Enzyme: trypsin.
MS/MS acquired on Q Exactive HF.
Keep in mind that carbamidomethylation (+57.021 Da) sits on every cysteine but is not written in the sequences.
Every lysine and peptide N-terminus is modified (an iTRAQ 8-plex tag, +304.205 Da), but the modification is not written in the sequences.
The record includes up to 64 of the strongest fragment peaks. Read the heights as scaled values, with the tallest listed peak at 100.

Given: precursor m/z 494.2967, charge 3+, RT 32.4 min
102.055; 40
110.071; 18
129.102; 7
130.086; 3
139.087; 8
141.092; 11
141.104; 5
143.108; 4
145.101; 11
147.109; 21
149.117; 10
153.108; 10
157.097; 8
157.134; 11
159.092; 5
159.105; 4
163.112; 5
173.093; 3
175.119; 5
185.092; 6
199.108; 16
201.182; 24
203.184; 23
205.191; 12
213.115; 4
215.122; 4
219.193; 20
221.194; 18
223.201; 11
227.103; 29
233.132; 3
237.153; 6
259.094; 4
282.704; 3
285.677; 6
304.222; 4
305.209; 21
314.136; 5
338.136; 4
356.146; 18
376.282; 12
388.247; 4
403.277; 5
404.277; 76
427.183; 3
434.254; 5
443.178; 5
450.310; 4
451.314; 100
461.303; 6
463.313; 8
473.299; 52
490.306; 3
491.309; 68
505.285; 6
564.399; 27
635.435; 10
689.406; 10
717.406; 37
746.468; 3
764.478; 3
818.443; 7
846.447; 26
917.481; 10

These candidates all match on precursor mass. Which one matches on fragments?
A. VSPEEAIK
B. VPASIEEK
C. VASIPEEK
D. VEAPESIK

A, that is, VSPEEAIK. Match counts for b and y ions: 10 for A, 2 for B, 2 for C and 5 for D.

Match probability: 99%
Fragment assignments: 102.055 (immonium E), 157.097 (internal-SP-CO), 185.092 (internal-SP), 199.108 (internal-PE-CO), 227.103 (internal-PE), 282.704 (y2^2), 305.209 (tag ion), 376.282 (a1), 404.277 (b1), 427.183 (internal-PEEA), 443.178 (internal-SPEE), 451.314 (y1), 463.313 (a2), 473.299 (b2-H2O), 491.309 (b2), 564.399 (y2), 635.435 (y3), 689.406 (a4), 717.406 (b4), 746.468 (y4-H2O), 764.478 (y4), 846.447 (b5), 917.481 (b6)